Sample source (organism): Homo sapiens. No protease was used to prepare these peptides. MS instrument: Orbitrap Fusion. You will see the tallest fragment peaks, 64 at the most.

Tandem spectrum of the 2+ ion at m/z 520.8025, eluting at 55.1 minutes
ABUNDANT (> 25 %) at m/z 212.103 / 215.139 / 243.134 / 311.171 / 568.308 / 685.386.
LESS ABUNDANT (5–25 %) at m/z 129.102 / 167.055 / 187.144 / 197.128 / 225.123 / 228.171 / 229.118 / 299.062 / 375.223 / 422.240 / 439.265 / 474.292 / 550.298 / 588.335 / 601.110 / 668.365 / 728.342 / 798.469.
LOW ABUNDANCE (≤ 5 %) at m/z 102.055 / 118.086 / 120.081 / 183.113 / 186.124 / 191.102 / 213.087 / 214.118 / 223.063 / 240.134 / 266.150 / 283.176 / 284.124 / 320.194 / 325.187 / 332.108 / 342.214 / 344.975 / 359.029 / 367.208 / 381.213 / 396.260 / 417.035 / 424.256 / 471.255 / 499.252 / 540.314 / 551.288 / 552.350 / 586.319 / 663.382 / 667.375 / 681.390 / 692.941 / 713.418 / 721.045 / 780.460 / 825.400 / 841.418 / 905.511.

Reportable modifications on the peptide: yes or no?
No reportable modification.

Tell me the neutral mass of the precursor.
Using (m/z − 1.00728) × 2, the mass is 1039.590 Da.

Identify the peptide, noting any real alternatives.
ELLPNVKEV
Chance of being right: 0.99
Next best: -

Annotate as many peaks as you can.
102.055 [a1], 118.086 [y1], 186.124 [internal-NV-28], 212.103 [internal-PN], 214.118 [internal-NV], 215.139 [a2], 225.123 [b2-18], 228.171 [internal-VK], 229.118 [y2-18], 243.134 [b2], 311.171 [internal-PNV], 325.187 [internal-LPN], 342.214 [internal-NVK], 375.223 [y3], 424.256 [internal-LPNV], 439.265 [internal-PNVK], 471.255 [internal-NVKE], 474.292 [y4], 568.308 [internal-PNVKE], 588.335 [y5], 667.375 [y6-18], 668.365 [y6-17], 685.386 [y6], 780.460 [y7-18], 798.469 [y7], 905.511 [b8-18]

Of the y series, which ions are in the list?
y1, y3, y4, y5, y6 and y7.